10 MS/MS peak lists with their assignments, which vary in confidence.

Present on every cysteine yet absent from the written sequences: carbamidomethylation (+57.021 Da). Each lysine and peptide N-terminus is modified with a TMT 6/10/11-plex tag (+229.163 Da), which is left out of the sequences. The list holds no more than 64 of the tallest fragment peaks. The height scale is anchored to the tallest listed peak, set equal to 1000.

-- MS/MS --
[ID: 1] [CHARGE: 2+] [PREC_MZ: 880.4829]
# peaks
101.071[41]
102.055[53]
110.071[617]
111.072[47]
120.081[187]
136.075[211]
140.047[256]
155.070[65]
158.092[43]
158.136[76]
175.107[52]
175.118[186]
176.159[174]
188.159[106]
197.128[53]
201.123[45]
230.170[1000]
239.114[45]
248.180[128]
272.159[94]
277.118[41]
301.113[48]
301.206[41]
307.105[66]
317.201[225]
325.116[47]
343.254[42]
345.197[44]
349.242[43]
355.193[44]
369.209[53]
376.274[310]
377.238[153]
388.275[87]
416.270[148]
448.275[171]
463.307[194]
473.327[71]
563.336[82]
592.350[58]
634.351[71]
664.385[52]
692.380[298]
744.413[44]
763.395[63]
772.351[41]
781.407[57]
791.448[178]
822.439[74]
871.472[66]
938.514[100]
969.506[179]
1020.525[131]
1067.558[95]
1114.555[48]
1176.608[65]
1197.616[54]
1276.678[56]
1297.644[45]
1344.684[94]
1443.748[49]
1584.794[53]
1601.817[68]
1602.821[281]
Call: SVFEVFETESK, very strong, 99%
Error: +3.8 ppm
Backbone bonds with an ion: 10 of 10
Protein match: Histone-lysine N-methyltransferase SMYD3 (NEMVEDRAFT_v1g214071, A7SLD5)
Location: 6-16
Species: Nematostella vectensis
Interpreted peaks: 102.06: imm. E; 120.08: imm. F; 230.17: intact tag; 317.20: b1; 376.27: y1; 388.28: a2; 416.27: b2; 463.31: y2; 563.34: b3; 592.35: y3; 664.39: a4; 692.38: b4; 791.45: b5; 822.44: y5; 871.47: prec-H2O++; 938.51: b6; 969.51: y6; 1067.56: b7; 1197.62: y8; 1297.64: b9; 1344.68: y9; 1443.75: y10

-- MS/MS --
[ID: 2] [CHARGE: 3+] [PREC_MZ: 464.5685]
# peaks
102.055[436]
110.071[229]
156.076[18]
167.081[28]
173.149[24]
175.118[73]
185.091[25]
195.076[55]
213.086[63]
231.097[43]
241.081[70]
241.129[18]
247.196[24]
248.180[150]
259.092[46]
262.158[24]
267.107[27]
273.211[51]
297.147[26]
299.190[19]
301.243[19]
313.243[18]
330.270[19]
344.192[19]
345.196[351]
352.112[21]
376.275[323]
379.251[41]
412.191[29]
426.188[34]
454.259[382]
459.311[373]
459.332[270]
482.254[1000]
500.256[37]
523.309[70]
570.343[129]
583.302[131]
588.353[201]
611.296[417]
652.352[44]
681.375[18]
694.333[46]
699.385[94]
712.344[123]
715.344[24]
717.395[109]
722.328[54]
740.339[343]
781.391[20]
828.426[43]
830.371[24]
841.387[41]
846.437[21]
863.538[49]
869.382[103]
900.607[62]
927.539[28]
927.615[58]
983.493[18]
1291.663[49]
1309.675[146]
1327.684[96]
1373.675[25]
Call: N(deam)HEEEM(ox)K, very strong, 99%
Error: +2.3 ppm
Backbone bonds with an ion: 6 of 6
Protein match: Keratin, type I cytoskeletal 10 (KRT10, P13645)
Location: 286-292
Species: Homo sapiens
Interpreted peaks: 102.06: imm. E; 110.07: imm. H; 231.10: int(EE-CO); 241.08: int(EE-H2O); 259.09: int(EE); 262.16: y2++; 267.11: int(HE); 297.15: b3-H2O++; 345.20: b1; 376.28: y1; 426.19: b5-H2O++; 454.26: a2; 459.31: y2-CH4SO; 482.25: b2; 523.31: y2; 583.30: a3; 588.35: y3-CH4SO; 611.30: b3; 652.35: y3; 712.34: a4; 717.40: y4-CH4SO; 722.33: b4-H2O; 740.34: b4; 781.39: y4; 841.39: a5; 846.44: y5-CH4SO; 869.38: b5; 983.49: y6-CH4SO

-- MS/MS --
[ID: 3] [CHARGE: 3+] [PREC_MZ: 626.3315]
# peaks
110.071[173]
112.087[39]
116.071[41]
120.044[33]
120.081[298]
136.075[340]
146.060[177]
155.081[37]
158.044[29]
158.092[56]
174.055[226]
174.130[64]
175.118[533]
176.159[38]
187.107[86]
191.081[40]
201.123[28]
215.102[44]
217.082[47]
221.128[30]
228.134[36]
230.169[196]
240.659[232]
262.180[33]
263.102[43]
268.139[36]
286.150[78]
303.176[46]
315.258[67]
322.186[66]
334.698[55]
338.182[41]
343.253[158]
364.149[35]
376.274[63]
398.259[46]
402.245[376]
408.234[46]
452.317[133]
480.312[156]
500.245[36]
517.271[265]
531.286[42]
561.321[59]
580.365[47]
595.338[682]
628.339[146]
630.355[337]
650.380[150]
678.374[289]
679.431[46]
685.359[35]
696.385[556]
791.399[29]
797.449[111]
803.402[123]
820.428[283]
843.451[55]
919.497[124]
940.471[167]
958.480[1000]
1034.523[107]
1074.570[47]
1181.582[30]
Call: IHDTFDVW(kyn)IDVQR, strong, 90%
Error: +2.4 ppm
Backbone bonds with an ion: 12 of 12
Protein match: Dynein heavy chain, cytoplasmic (NEMVEDRAFT_v1g241316, A7RXA1)
Location: 1536-1548
Species: Nematostella vectensis
Interpreted peaks: 110.07: imm. H; 112.09: imm. R-NH3; 120.08: imm. F; 158.09: y1-NH3; 175.12: y1; 187.11: int(DV-CO); 215.10: int(DV); 217.08: int(DT); 228.13: int(VQ); 230.17: intact tag; 240.66: b2++; 263.10: int(FD); 286.15: y2-NH3; 303.18: y2; 315.26: a1; 343.25: b1; 364.15: int(DTF); 402.25: y3; 452.32: a2; 480.31: b2; 500.25: y4-NH3; 517.27: y4; 595.34: b3; 630.36: y5; 678.37: b4-H2O; 696.39: b4; 803.40: y6-NH3; 820.43: y6; 843.45: b5; 919.50: y7; 940.47: b6-H2O; 958.48: b6; 1034.52: y8; 1181.58: y9

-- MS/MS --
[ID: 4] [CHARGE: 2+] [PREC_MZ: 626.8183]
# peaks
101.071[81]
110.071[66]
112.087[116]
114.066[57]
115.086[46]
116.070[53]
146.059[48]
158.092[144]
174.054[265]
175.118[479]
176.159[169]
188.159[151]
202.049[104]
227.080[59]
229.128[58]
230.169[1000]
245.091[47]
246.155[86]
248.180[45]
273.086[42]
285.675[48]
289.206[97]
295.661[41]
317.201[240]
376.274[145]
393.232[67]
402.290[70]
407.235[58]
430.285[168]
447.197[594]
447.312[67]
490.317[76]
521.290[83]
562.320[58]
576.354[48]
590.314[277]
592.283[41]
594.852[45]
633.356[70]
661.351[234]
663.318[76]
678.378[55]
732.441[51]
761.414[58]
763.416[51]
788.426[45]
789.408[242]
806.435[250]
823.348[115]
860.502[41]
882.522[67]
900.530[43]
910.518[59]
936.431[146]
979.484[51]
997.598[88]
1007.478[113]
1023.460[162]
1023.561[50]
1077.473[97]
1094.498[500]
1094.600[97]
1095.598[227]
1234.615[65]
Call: SLCAQW(diox)AR, strong, 90%
Error: -1.0 ppm
Backbone bonds with an ion: 7 of 7
Protein match: Metalloendopeptidase (NEMVEDRAFT_v1g140744, A7T0S0)
Location: 229-236
Species: Nematostella vectensis
Interpreted peaks: 101.07: imm. Q; 112.09: imm. R-NH3; 158.09: y1-NH3; 175.12: y1; 229.13: y2-NH3; 230.17: intact tag; 246.16: y2; 289.21: a1; 317.20: b1; 402.29: a2; 430.29: b2; 447.20: y3-NH3; 562.32: a3; 590.31: b3; 592.28: y4; 633.36: a4; 661.35: b4; 663.32: y5; 761.41: a5; 789.41: b5; 823.35: y6; 936.43: y7; 979.48: a6; 1007.48: b6

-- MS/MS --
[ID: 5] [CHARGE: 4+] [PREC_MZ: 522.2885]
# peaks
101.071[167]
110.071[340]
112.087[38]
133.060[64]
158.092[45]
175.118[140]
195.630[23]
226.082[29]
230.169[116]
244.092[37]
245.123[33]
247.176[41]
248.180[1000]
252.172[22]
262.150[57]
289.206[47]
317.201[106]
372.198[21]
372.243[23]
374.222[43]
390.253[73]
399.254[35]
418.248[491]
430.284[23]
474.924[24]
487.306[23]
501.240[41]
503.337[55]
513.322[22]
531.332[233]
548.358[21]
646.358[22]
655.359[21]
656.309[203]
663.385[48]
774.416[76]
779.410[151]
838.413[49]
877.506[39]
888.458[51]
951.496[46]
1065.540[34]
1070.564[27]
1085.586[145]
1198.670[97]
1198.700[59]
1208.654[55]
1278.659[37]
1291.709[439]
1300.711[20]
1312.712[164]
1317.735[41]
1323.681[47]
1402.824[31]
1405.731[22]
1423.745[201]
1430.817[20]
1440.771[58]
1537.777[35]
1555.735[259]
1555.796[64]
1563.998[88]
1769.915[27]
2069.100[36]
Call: SITRAVFLYCDLATAR, weak, 50%
Interpreted peaks: 112.09: imm. R-NH3; 158.09: y1-NH3; 175.12: y1; 230.17: intact tag; 289.21: a1; 317.20: b1; 418.25: y4; 430.28: b2; 503.34: a3; 513.32: b3-H2O; 531.33: b3; 646.36: y6; 1423.75: b10-NH3; 1440.77: b10; 1537.78: b11-H2O; 1555.80: b11; 1769.92: y15

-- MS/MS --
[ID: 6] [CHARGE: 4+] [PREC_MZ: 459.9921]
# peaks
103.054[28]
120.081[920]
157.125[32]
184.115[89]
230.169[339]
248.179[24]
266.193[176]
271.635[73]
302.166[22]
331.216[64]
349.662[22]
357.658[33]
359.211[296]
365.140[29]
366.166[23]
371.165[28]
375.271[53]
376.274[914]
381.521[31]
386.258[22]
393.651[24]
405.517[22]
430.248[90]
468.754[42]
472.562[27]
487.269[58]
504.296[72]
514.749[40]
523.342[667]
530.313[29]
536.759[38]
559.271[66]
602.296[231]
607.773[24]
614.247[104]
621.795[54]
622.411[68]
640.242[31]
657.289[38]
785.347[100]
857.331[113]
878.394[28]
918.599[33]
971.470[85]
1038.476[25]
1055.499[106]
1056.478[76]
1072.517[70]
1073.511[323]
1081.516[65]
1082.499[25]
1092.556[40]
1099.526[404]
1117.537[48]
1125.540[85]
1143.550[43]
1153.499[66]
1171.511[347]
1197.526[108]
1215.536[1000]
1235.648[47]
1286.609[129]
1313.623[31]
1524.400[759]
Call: EAGDVLFTDVFK plus a calcium ion in place of two protons (+37.947 Da), site not determined, strong, 90%
Protein match: RRM domain-containing protein (NEMVEDRAFT_v1g202761, A7RVI6)
Location: 118-129
Species: Nematostella vectensis
Interpreted peaks: 120.08: imm. F; 230.17: intact tag; 331.22: a1; 359.21: b1; 376.27: y1; 430.25: b2; 487.27: b3; 523.34: y2; 622.41: y3; 640.24: b4; 1082.50: b8-H2O; 1197.53: b9-H2O; 1215.54: b9

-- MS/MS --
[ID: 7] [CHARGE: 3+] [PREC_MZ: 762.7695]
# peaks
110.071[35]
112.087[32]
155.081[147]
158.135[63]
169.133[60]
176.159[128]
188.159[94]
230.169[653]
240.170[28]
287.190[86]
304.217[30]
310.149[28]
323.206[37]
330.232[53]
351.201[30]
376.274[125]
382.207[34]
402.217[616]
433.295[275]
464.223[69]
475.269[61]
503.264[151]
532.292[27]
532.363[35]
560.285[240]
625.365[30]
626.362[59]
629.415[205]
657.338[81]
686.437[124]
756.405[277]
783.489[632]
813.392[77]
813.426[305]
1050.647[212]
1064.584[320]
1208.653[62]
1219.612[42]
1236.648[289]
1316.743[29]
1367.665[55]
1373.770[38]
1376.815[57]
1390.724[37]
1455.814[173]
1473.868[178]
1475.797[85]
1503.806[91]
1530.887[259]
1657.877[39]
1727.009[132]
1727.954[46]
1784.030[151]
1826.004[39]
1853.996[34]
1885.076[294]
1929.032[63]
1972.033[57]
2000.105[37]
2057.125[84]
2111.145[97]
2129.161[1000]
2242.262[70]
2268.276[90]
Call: GDTGPVGPP(ox)GRPGLPGPVGK, moderate, 70%
Interpreted peaks: 112.09: imm. R-NH3; 155.08: int(GP); 230.17: intact tag; 287.19: b1; 351.20: int(PVGP); 376.27: y1; 402.22: b2; 433.30: y2; 475.27: a3; 503.26: b3; 532.29: a4; 532.36: y3; 560.29: b4; 629.42: y4; 657.34: b5; 686.44: y5; 756.41: b6; 783.49: y6; 813.43: b7; 1050.65: y9; 1208.65: a11; 1219.61: b11-NH3; 1236.65: b11; 1376.82: y12; 1390.72: b13; 1473.87: y13; 1503.81: b14; 1530.89: y14; 1657.88: b16; 1727.01: y16; 1784.03: y17; 1826.00: a18; 1854.00: b18; 1885.08: y18; 2000.11: y19

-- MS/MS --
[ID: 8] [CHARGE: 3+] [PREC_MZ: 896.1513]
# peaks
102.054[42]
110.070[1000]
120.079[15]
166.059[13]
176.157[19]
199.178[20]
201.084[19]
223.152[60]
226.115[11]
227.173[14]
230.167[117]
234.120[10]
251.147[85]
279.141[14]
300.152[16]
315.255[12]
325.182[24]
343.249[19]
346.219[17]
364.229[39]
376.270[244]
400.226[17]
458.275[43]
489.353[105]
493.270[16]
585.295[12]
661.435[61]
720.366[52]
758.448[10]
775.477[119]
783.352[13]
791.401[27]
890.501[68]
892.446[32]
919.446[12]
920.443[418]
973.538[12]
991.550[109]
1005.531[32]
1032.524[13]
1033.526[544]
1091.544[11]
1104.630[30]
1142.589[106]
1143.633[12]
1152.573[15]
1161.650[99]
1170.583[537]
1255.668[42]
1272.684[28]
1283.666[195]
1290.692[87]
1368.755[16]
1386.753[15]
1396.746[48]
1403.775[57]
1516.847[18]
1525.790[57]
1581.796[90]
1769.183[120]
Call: LDDFAELHLIEGLTDNATIK, strong, 90%
Error: -11.5 ppm
Backbone bonds with an ion: 17 of 19
Protein match: Clu domain-containing protein (NEMVEDRAFT_v1g60050, A7RFD0)
Location: 37-56
Species: Nematostella vectensis
Interpreted peaks: 102.05: imm. E; 110.07: imm. H; 120.08: imm. F; 199.18: int(LI-CO); 201.08: int(AE); 223.15: int(LH-CO); 227.17: int(LI); 230.17: intact tag; 251.15: int(LH); 300.15: int(IEG); 315.26: a1; 343.25: b1; 364.23: int(LHL); 376.27: y1; 458.28: b2; 489.35: y2; 493.27: int(ELHL); 661.44: y4; 720.37: b4; 758.45: y5-NH3; 775.48: y5; 791.40: b5; 890.50: y6; 892.45: a6; 920.44: b6; 973.54: y7-H2O; 991.55: y7; 1005.53: a7; 1033.53: b7; 1104.63: y8; 1142.59: a8; 1143.63: y9-H2O; 1152.57: b8-H2O; 1161.65: y9; 1170.58: b8; 1255.67: a9; 1272.68: y10-H2O; 1283.67: b9; 1290.69: y10; 1368.76: a10; 1386.75: y11-NH3; 1396.75: b10; 1403.78: y11; 1516.85: y12; 1525.79: b11

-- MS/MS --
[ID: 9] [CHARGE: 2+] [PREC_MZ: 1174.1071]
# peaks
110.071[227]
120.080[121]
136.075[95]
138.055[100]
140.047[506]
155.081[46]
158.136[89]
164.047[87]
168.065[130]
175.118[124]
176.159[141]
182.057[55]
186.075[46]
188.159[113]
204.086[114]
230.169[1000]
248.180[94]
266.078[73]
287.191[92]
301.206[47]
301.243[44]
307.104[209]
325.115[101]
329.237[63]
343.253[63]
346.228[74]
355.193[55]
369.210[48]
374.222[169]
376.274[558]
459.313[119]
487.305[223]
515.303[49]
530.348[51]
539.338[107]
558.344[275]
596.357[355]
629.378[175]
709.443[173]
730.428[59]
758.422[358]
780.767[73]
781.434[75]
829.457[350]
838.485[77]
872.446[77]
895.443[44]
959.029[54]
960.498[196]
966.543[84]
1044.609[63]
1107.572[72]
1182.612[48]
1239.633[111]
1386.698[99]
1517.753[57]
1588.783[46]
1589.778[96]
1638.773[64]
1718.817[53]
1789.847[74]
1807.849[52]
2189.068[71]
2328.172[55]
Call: GSLAAEAMFGSEQELGYK isolated at M+1, very strong, 99%
Backbone bonds with an ion: 16 of 17
Protein match: Tudor domain-containing protein (NEMVEDRAFT_v1g214512, A7SMF2)
Location: 916-933
Species: Nematostella vectensis
Interpreted peaks: 120.08: imm. F; 136.08: imm. Y; 230.17: intact tag; 287.19: b1; 346.23: a2; 374.22: b2; 376.27: y1; 459.31: a3; 487.31: b3; 530.35: a4; 539.34: y2; 558.34: b4; 596.36: y3; 629.38: b5; 709.44: y4; 730.43: a6; 758.42: b6; 829.46: b7; 838.49: y5; 960.50: b8; 966.54: y6; 1107.57: b9; 1182.61: y8; 1239.63: y9; 1386.70: y10; 1517.75: y11; 1588.78: y12; 1589.78: y12 13C; 1789.85: b16-H2O; 1807.85: b16

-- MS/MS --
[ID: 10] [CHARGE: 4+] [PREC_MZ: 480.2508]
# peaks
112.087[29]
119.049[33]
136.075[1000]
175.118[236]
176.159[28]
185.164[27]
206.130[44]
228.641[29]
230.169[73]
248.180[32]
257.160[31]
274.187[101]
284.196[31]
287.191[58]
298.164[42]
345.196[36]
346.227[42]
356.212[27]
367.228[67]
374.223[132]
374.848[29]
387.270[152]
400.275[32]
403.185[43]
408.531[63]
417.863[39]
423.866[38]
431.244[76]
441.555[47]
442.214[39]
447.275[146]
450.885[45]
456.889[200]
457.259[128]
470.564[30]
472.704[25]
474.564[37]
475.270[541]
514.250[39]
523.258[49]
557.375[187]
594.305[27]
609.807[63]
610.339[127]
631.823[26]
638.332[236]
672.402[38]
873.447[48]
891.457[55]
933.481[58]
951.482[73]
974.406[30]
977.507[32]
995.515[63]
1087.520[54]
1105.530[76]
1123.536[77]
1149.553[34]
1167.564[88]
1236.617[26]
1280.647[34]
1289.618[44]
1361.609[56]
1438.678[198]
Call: GSTYLGDTAIDGILVR + a calcium ion in place of two protons (+37.947 Da) (site open), strong, 90%
Protein match: MAM domain-containing protein (NEMVEDRAFT_v1g199073, A7RM00)
Location: 363-378
Species: Nematostella vectensis
Interpreted peaks: 112.09: imm. R-NH3; 136.08: imm. Y; 175.12: y1; 230.17: intact tag; 257.16: y2-NH3; 274.19: y2; 284.20: int(GIL); 287.19: b1; 346.23: a2; 356.21: b2-H2O; 374.22: b2; 387.27: y3; 447.28: a3; 457.26: b3-H2O; 475.27: b3; 557.38: y5; 610.34: a4; 631.82: y12-H2O++; 638.33: b4; 977.51: y9-H2O; 995.52: y9; 1149.55: y11-H2O; 1167.56: y11; 1280.65: y12; 1361.61: b11

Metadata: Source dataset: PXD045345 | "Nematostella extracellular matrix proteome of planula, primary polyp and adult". The origin of the sample is Nematostella vectensis. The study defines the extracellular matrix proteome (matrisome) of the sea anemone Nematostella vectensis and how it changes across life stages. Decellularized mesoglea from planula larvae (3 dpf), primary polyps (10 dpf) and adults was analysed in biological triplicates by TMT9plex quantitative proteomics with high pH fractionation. Protein digestion was performed with trypsin. MS/MS acquired on Q Exactive.